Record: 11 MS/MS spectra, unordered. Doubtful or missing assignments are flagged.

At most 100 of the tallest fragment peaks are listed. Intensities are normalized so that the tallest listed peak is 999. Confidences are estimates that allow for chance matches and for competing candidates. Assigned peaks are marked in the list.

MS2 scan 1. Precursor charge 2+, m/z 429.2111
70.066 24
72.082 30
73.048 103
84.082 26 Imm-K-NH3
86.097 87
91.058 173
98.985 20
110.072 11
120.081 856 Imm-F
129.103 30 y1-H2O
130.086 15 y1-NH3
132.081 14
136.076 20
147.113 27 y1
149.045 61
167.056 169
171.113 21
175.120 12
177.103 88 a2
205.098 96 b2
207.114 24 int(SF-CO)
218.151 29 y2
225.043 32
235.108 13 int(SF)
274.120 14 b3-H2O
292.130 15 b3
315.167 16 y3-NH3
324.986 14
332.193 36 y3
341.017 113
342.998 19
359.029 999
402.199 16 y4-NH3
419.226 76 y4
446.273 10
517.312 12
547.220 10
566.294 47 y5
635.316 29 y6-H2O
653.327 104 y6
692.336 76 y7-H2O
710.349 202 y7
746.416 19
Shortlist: {"FGSFSNAK": "99%"}

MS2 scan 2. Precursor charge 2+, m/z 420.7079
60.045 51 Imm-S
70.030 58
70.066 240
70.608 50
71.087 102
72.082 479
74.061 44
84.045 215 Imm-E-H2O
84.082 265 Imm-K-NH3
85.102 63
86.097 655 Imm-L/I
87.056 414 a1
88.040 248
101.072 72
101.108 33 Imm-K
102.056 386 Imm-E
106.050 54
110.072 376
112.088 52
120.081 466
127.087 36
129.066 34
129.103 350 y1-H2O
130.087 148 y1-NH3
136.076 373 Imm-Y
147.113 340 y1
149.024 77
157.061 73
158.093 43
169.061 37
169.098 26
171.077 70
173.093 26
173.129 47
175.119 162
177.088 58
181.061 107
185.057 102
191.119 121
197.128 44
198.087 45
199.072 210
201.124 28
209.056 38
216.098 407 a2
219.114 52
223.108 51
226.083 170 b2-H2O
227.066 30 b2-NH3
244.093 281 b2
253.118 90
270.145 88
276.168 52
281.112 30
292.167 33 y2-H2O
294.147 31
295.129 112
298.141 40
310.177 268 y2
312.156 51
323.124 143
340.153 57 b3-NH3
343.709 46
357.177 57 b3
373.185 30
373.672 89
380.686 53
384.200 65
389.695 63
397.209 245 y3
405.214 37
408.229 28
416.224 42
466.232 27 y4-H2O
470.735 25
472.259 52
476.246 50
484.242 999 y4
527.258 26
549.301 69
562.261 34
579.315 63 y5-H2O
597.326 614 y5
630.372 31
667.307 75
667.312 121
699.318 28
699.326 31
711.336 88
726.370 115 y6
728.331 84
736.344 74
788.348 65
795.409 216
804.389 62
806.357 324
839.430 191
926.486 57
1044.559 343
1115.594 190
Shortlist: {"NELSSYK": "98%"}

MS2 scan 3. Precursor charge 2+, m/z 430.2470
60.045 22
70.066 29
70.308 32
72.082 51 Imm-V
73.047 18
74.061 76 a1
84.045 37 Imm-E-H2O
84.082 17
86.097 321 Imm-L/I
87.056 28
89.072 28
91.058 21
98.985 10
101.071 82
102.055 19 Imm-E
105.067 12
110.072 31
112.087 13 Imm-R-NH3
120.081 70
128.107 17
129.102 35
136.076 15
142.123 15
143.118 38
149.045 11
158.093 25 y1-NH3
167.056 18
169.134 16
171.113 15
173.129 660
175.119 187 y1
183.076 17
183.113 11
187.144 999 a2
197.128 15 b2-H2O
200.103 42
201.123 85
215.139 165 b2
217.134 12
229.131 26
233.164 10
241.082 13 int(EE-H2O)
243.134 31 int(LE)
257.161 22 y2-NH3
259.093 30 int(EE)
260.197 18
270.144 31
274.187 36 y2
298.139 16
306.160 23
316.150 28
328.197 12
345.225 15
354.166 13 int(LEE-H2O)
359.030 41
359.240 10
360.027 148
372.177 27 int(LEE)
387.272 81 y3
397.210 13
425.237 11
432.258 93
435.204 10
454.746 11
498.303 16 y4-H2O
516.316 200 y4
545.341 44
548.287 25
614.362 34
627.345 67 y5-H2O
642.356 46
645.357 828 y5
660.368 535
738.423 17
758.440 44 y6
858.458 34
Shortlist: {"TLEEIVR": "75%", "TIEELVR": "10%", "TLEELVR": "10%"}

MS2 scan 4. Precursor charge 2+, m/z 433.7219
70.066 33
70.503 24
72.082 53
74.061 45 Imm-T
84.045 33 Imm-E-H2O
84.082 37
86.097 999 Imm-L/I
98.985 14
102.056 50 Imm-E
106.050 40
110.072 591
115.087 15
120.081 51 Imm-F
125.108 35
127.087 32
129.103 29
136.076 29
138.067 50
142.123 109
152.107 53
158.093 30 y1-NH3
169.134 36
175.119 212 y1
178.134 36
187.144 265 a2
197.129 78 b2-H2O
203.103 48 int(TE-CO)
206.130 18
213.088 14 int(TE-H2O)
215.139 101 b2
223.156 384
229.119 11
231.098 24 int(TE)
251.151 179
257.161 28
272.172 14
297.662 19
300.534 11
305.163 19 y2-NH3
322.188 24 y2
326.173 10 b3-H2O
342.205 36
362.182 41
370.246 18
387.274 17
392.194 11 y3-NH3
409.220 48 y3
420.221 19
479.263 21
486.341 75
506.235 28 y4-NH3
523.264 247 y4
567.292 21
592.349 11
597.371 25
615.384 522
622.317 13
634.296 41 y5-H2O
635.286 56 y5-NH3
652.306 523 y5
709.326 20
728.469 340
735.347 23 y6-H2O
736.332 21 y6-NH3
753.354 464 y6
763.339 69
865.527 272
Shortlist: {"LTENSFR": "98%"}

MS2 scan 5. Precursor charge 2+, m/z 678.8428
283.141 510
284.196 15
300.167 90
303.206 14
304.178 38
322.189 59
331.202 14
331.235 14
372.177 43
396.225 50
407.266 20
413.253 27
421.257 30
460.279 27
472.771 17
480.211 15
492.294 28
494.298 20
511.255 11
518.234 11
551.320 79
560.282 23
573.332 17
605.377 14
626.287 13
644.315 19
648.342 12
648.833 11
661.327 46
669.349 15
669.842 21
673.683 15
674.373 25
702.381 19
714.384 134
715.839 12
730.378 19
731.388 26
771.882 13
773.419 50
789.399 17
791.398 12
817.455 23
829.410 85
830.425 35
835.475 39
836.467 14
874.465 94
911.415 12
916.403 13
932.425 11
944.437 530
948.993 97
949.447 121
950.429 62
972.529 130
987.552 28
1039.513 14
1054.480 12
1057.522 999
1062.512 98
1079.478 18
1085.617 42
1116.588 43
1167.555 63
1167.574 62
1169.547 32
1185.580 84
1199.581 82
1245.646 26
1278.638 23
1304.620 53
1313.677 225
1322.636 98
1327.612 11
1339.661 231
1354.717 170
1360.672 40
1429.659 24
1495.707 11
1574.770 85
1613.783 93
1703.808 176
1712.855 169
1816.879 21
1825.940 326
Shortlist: no confident match

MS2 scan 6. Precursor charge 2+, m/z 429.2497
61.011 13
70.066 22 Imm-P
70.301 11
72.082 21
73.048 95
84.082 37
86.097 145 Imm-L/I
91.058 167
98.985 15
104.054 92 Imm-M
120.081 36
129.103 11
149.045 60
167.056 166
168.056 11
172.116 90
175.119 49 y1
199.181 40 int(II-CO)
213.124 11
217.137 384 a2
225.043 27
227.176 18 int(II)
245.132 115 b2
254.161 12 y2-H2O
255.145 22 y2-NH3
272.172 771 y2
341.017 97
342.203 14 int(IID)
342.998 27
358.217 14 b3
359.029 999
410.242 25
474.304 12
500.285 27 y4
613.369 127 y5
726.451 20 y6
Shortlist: {"MIIIDPR": "85%", "something else": "15%"}

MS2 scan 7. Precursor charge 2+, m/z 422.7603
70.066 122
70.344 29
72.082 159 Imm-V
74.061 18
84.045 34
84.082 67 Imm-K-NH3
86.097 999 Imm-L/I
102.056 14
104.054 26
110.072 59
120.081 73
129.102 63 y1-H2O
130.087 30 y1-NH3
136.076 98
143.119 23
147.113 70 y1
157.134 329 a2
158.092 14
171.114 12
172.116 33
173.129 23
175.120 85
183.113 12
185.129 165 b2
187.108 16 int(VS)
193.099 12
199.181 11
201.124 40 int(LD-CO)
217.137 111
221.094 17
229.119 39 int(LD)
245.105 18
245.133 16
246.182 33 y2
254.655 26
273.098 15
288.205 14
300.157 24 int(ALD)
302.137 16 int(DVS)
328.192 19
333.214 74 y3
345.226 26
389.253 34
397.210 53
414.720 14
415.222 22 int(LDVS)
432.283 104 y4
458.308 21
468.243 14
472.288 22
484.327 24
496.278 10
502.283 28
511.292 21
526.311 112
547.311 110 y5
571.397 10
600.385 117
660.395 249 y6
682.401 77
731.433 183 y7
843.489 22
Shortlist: {"LALDVSVK": "99%"}

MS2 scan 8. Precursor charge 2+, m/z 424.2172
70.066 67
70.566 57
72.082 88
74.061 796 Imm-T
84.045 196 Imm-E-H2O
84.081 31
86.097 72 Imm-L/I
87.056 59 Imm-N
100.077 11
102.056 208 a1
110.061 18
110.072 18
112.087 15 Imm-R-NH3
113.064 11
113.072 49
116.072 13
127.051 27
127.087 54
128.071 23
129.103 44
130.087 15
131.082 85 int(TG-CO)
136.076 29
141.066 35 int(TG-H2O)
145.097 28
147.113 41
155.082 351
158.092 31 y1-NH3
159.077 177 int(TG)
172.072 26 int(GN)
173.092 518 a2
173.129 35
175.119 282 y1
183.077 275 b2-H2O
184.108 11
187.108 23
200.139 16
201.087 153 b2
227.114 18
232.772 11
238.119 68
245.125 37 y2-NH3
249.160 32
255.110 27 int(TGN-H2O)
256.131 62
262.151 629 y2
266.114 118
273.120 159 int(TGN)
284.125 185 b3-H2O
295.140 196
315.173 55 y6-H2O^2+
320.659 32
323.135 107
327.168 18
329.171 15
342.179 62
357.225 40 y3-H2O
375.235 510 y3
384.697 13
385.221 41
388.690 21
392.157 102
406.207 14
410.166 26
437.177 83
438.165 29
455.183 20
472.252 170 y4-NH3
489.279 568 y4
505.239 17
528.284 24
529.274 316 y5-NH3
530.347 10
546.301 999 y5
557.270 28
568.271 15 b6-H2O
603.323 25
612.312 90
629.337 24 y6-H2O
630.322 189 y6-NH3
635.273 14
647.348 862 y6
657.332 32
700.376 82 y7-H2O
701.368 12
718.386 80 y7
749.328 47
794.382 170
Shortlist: {"EATGNLSR": "99%"}

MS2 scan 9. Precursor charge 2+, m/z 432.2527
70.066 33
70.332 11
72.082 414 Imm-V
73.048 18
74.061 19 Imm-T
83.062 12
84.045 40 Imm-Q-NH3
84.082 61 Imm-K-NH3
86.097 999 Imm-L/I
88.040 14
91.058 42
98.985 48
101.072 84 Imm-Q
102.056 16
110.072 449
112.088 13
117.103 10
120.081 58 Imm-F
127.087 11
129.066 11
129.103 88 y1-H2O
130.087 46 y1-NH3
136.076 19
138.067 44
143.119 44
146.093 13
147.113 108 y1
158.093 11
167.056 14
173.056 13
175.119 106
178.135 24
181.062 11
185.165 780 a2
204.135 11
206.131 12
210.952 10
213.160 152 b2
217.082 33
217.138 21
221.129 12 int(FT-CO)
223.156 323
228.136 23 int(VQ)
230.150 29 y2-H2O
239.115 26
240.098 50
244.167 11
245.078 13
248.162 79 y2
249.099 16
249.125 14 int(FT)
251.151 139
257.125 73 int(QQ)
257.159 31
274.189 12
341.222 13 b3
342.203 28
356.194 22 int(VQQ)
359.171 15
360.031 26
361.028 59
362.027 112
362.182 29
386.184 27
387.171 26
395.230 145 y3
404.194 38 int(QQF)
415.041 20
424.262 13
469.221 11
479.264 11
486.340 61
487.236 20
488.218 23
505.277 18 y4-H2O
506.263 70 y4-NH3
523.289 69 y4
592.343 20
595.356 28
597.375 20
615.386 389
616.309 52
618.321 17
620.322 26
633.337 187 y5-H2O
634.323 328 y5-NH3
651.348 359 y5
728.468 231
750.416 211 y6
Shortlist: {"LVQQFTK": "95%"}

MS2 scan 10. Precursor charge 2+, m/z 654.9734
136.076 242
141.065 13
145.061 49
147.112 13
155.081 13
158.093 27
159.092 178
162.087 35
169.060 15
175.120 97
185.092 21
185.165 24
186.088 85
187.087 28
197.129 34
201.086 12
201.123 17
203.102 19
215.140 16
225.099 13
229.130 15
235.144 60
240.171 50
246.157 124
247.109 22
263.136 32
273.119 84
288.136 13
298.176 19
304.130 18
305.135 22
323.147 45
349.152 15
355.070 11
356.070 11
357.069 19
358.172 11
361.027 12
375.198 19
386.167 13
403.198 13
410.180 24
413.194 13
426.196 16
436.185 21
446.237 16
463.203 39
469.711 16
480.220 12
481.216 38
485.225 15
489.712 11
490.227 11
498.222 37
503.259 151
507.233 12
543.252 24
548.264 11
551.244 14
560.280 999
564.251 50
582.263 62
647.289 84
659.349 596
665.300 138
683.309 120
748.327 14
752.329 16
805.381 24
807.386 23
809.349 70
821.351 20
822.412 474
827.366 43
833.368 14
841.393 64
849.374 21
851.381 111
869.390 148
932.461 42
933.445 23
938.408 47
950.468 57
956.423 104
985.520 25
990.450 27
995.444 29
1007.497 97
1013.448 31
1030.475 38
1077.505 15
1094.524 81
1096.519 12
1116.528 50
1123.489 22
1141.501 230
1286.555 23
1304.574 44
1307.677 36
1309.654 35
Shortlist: unknown

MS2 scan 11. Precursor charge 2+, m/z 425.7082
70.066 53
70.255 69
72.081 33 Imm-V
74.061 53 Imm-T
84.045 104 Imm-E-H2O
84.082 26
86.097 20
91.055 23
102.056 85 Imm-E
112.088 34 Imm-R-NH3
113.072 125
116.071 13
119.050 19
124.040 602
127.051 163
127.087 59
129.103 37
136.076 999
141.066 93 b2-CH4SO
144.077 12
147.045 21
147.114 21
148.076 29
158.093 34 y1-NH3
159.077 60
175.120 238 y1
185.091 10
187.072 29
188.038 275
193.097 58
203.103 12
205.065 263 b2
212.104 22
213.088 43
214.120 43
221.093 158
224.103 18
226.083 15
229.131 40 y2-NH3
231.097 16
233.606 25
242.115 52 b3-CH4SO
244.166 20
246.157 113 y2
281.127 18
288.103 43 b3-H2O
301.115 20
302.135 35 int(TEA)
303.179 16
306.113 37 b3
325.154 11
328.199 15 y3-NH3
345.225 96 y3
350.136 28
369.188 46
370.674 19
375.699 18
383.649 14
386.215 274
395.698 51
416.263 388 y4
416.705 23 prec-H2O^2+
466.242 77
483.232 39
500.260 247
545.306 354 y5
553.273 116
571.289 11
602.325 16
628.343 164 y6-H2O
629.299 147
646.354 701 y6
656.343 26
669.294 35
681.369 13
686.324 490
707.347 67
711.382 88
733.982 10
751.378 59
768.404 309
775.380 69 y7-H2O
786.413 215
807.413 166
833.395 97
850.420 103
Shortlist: {"GM(ox)TEAVAR": "98%"}

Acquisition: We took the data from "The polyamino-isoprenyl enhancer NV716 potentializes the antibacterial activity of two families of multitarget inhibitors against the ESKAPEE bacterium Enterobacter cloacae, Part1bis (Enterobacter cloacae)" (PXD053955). Taxonomy: Enterobacter cloacae. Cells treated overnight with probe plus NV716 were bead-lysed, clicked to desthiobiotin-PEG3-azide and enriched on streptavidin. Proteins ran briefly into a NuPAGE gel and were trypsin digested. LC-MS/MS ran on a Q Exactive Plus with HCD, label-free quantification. Digestion enzyme: trypsin. Analysis was carried out on Q Exactive Plus. Multiply charged fragments may be listed at their singly charged m/z, since the data were charge-deconvoluted.